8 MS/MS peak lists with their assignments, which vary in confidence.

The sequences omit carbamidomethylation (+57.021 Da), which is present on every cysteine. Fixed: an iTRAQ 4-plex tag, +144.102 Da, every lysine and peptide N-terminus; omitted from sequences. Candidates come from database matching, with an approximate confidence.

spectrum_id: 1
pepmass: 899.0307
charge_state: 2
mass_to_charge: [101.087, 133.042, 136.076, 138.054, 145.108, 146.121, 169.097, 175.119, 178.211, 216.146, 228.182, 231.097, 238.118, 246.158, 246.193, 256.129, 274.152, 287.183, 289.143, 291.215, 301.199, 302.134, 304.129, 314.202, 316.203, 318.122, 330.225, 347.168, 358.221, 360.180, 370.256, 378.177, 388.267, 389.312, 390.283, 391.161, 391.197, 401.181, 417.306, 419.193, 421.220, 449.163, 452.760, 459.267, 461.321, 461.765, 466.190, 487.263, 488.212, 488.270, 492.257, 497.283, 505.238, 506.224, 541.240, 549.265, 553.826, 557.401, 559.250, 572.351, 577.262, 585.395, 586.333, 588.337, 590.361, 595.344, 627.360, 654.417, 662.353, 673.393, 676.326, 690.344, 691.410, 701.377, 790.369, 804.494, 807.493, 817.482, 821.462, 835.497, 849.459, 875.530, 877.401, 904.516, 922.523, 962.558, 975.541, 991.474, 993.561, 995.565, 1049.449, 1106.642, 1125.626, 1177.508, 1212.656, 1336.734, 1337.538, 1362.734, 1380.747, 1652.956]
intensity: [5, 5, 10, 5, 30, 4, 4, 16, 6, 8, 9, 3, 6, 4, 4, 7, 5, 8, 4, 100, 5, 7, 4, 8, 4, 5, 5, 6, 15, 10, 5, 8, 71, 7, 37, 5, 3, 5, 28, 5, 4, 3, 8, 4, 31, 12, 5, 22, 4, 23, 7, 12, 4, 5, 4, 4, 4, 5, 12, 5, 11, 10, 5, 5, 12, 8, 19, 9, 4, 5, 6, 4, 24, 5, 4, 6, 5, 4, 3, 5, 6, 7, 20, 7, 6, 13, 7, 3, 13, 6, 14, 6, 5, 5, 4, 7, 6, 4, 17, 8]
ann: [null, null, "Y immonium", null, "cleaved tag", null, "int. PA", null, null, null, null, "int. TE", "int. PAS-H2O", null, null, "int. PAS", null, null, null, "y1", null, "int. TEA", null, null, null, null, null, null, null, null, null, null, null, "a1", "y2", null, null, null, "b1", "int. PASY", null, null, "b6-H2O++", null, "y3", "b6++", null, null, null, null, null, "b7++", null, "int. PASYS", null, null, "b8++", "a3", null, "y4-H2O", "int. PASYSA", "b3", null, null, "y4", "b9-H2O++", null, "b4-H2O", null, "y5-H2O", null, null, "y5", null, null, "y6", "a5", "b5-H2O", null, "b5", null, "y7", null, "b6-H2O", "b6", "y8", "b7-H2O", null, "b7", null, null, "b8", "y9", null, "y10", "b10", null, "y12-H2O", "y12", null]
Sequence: KPASYSAITEAVK
Conf.: almost certain, 99%
Runners-up: none in contention
Backbone bonds with an ion: 11 of 12
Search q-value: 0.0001
Organism: Mus musculus
Specificity: one end was not made by the enzyme

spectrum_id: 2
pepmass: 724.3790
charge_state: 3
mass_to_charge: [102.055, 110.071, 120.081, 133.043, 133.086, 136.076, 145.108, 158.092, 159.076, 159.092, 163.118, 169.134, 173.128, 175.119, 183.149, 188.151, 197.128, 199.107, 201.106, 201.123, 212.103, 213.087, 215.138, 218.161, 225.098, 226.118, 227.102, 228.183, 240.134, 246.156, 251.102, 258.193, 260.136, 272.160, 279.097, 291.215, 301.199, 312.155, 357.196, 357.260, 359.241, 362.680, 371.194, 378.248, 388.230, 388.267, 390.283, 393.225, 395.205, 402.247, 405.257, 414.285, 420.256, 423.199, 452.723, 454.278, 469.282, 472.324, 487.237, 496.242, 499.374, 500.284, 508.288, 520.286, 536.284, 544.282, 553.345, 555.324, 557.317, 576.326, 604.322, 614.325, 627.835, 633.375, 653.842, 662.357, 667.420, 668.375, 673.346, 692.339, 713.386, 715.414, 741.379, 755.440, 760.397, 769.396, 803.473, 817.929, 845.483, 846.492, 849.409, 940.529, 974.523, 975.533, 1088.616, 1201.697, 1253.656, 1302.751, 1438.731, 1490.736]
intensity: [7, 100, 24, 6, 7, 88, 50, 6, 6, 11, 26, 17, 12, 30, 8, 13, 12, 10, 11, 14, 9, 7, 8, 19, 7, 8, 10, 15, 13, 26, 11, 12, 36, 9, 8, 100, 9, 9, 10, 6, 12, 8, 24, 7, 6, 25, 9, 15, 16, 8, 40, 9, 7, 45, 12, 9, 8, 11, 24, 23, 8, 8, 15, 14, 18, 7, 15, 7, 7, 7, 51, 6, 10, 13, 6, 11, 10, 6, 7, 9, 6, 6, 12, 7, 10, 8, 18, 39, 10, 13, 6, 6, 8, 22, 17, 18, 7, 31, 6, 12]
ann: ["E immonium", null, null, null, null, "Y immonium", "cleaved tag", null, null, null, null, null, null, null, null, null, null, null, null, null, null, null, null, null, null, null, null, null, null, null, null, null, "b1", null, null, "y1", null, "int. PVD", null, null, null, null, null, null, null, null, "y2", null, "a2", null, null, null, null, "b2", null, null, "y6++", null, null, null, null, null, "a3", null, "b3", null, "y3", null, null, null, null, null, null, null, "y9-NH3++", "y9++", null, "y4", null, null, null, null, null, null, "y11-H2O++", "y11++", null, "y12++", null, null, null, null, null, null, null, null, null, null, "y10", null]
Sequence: DYIPVDQEELRDYVK selected as M+1
Conf.: almost certain, 99%
Runners-up: none in contention
Backbone bonds with an ion: 11 of 14
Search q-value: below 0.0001
Organism: Mus musculus

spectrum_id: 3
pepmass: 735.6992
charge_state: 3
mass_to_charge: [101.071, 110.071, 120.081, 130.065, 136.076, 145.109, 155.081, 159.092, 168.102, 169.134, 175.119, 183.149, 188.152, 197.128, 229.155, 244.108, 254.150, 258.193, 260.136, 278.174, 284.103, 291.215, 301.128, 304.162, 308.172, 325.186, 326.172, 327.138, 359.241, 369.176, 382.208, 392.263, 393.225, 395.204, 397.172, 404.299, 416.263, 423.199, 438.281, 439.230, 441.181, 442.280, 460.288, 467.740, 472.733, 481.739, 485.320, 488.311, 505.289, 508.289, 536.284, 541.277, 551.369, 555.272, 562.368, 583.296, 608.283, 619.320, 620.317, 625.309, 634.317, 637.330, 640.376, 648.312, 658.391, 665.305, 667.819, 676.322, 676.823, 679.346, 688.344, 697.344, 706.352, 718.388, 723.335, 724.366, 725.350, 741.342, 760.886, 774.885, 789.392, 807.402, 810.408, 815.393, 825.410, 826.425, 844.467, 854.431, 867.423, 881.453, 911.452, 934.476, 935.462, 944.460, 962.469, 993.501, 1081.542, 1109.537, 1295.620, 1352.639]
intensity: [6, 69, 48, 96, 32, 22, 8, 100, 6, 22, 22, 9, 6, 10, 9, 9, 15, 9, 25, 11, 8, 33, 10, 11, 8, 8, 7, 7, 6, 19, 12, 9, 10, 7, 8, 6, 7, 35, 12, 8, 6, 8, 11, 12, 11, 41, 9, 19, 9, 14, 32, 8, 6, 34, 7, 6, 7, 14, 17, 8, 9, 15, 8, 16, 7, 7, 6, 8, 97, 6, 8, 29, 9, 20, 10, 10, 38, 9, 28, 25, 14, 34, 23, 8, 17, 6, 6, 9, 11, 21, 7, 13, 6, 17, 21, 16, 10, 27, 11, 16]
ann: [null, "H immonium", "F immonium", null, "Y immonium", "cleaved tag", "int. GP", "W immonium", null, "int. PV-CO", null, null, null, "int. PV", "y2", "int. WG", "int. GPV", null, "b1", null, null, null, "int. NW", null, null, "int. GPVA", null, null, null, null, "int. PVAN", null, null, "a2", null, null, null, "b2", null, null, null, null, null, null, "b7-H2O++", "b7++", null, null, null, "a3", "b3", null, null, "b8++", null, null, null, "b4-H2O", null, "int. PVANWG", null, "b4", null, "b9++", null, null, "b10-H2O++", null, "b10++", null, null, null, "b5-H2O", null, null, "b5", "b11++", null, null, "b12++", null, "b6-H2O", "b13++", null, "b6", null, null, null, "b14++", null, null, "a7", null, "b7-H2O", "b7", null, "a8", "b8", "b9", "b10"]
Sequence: DYITSTHFWGPVANWGLP
Conf.: almost certain, 99%
Runners-up: none in contention
Backbone bonds with an ion: 15 of 17
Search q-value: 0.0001
Organism: Mus musculus
Specificity: one end was not made by the enzyme

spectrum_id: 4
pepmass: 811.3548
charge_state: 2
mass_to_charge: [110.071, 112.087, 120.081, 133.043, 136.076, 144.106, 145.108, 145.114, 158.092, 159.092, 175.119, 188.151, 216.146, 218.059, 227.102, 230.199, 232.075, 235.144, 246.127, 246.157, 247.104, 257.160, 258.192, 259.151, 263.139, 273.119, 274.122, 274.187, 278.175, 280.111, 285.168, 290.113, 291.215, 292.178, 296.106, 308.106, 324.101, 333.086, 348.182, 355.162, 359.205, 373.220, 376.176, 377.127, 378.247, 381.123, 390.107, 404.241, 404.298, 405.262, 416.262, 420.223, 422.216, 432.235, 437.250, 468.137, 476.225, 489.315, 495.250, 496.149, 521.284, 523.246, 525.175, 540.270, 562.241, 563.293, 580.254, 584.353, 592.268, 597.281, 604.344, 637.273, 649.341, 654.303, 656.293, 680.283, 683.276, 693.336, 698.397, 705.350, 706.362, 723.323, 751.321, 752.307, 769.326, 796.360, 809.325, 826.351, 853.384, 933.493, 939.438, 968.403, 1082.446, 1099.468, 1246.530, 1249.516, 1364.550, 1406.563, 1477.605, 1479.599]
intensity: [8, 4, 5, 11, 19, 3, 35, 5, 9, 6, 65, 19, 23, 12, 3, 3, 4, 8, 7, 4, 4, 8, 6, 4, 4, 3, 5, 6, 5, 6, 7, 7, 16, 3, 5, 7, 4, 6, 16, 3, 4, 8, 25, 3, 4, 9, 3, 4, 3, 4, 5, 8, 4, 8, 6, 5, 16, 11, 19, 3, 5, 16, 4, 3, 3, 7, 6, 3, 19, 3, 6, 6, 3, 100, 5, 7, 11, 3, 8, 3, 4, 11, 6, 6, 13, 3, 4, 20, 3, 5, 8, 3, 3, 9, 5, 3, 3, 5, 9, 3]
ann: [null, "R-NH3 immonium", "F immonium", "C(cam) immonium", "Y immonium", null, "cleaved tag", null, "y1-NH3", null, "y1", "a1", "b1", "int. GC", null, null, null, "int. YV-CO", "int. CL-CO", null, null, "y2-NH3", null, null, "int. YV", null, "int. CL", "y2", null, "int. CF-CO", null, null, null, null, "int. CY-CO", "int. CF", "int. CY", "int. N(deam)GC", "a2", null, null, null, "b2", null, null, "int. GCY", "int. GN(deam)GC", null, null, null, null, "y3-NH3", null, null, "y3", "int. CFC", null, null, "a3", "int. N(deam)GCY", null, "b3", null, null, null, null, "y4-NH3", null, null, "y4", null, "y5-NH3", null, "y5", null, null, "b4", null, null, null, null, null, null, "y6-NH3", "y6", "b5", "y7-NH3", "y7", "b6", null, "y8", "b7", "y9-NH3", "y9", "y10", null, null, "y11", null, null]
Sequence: ACFCLGN(deam)GCYVR
Conf.: almost certain, 99%
Runners-up: none in contention
Backbone bonds with an ion: 11 of 11
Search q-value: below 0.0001
Organism: Mus musculus

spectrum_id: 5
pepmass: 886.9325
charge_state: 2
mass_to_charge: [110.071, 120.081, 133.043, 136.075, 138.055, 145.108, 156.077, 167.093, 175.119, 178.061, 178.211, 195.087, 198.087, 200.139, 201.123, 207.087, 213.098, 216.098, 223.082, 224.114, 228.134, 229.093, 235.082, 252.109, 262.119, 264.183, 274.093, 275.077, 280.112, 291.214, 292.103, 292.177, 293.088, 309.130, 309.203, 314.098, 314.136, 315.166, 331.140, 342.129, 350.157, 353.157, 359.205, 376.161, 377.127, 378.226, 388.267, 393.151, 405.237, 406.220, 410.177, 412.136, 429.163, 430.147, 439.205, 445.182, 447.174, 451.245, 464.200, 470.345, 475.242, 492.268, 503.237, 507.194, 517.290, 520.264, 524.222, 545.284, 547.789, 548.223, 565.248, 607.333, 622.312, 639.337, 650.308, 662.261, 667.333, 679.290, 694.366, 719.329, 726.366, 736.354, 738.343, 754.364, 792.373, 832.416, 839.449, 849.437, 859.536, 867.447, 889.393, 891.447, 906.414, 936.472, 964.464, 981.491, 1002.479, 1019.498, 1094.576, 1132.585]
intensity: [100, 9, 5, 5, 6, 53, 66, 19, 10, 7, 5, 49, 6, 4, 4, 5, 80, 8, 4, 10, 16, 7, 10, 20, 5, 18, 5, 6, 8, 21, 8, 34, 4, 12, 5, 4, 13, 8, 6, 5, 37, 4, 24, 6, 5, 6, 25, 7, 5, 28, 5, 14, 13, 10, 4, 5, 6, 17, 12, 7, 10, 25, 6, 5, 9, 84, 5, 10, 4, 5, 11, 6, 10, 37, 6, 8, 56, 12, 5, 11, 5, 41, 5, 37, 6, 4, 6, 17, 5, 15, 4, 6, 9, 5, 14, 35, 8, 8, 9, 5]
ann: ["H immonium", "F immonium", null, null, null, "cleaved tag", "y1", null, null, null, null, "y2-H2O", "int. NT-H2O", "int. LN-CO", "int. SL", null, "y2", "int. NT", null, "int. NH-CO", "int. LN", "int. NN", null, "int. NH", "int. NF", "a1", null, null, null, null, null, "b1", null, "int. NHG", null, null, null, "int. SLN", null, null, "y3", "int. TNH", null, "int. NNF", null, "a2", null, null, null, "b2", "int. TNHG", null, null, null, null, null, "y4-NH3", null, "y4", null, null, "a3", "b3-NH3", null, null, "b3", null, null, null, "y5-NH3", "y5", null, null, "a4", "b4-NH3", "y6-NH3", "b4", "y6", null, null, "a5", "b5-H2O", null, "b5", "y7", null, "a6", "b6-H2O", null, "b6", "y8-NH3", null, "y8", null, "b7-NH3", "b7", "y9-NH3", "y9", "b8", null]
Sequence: FNNFSLNLNTNHGH
Conf.: almost certain, 99%
Runners-up: none in contention
Backbone bonds with an ion: 13 of 13
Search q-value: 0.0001
Specificity: one end was not made by the enzyme

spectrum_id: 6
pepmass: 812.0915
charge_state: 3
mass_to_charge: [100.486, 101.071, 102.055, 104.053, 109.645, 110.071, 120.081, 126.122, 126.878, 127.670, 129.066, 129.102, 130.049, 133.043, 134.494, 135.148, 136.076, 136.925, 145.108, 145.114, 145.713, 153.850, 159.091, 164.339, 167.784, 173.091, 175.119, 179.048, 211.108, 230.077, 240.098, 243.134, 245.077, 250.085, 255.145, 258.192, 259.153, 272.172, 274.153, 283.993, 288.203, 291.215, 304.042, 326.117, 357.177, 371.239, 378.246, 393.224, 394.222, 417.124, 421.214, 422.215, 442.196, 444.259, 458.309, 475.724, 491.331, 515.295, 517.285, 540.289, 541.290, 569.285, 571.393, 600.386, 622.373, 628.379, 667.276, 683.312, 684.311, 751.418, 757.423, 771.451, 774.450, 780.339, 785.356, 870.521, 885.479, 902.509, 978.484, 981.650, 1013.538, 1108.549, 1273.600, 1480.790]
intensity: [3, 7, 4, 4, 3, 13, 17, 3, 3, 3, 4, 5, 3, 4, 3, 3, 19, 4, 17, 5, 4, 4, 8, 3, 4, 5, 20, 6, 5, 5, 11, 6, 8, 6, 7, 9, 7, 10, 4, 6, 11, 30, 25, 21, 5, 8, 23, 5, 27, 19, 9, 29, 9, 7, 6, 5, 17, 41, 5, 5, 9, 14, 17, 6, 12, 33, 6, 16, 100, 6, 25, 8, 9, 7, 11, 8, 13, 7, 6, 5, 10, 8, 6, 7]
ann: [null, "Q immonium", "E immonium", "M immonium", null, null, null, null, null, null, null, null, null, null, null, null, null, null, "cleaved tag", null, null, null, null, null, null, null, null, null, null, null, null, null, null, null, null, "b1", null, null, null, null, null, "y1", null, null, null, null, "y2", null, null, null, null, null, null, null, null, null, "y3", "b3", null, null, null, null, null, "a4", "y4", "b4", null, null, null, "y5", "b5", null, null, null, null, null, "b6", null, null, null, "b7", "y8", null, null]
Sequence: LQELEQQLQAQNDEMLSK selected as M+1
Conf.: almost certain, 99%
Runners-up: none in contention
Backbone bonds with an ion: 12 of 17
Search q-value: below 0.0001
Organism: Mus musculus

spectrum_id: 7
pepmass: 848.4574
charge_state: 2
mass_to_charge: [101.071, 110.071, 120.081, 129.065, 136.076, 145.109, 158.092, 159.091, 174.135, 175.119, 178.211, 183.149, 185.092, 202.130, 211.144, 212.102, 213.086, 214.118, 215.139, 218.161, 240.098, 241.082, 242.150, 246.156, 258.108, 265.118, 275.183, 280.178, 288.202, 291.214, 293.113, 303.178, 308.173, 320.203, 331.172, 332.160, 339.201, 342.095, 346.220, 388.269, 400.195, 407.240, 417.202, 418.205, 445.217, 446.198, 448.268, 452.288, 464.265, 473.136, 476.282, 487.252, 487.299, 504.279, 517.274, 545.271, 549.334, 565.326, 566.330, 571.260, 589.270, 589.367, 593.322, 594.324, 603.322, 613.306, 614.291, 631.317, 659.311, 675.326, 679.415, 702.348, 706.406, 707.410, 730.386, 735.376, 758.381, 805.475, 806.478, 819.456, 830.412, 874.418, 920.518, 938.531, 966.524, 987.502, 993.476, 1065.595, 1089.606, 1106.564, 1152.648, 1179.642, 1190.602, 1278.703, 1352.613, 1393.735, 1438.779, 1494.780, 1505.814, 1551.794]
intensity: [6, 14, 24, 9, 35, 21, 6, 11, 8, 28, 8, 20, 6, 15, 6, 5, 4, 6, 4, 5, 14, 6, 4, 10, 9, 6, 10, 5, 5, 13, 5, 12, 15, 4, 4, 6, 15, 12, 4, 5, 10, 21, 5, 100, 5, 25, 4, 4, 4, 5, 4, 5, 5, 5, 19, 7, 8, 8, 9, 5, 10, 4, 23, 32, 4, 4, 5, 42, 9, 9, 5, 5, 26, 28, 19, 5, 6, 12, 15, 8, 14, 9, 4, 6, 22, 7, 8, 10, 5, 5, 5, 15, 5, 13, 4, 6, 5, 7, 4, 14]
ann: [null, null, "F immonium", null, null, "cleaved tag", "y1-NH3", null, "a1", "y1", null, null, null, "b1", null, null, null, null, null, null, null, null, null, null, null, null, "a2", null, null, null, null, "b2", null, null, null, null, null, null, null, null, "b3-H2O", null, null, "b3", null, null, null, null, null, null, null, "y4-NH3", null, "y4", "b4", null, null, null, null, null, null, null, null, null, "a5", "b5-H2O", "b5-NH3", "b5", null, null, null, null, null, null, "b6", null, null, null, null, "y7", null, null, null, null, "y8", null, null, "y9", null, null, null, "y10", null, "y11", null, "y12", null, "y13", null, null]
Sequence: GTDVNVFTTILTS(fo)R
Conf.: about even, 45%
Runners-up: GTDVNVFTTILT(fo)SR (less likely, 20%); GTDVNVFT(fo)TILTSR (less likely, 10%); GTDVNVFTT(fo)ILTSR (less likely, 10%)
The fragments leave the site open.
Organism: Mus musculus

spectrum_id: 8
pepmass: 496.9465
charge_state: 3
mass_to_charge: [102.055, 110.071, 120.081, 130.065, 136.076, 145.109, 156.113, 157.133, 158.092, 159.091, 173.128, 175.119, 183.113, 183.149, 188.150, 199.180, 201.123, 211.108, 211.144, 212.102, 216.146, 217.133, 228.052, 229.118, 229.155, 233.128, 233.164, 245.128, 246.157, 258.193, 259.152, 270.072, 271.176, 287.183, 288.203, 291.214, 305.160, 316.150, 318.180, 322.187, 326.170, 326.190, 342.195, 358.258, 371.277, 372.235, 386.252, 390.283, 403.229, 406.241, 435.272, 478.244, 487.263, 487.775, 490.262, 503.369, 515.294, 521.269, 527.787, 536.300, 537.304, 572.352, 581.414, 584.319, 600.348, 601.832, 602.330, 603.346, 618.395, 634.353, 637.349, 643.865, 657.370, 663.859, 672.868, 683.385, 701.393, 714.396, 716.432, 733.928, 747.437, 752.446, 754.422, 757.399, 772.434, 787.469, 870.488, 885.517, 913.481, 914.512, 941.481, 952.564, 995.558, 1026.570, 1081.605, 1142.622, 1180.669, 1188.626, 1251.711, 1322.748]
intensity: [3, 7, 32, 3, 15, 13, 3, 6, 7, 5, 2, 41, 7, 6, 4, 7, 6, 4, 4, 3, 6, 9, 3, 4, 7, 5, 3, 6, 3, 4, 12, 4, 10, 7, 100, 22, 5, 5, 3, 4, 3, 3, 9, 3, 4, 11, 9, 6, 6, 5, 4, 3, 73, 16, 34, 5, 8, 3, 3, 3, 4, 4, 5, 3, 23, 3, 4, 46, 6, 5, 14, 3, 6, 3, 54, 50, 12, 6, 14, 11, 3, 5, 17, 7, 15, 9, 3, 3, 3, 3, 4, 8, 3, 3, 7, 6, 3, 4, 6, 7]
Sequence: not identified

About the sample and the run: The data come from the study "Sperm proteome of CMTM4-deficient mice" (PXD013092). Sample origin: Mus musculus. Experimental condition: material: sperm; itraq mix: Cmtm4 knockout and wild type. Peptides were generated by digestion with trypsin. Instrument | Q Exactive.